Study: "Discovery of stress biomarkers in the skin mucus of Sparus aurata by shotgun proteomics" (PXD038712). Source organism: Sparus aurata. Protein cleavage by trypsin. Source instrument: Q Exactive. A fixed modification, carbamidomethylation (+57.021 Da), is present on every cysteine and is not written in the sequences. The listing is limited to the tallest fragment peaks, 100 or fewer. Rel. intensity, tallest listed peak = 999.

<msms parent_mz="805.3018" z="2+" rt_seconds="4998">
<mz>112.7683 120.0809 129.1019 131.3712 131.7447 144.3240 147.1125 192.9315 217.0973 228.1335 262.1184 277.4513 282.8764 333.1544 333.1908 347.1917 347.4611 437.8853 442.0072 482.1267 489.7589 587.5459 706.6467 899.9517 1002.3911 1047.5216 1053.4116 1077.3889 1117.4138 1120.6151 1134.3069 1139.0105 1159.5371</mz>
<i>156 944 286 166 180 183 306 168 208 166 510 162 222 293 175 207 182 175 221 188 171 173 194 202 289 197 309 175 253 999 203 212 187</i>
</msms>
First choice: FNACDFDDMM[Oxidation]AEK
Confidence in the match: 55%
Next best: FNACDFDDM[Oxidation]MAEK (prob. 45%)
Same sequence; the site is what is uncertain.
Organism: Sparus aurata
Assignments (best match): [(147.1125, "y1+ +K"), (347.1917, "y3+ +AE"), (1002.3911, "y8+"), (1117.4138, "y9+ +D"), (262.1184, "b2+ +FN"), (333.1544, "b3+ +A"), (129.1019, "y1-H2O+"), (1053.4116, "y9-CH4SO+"), (120.0809, "imm. F")]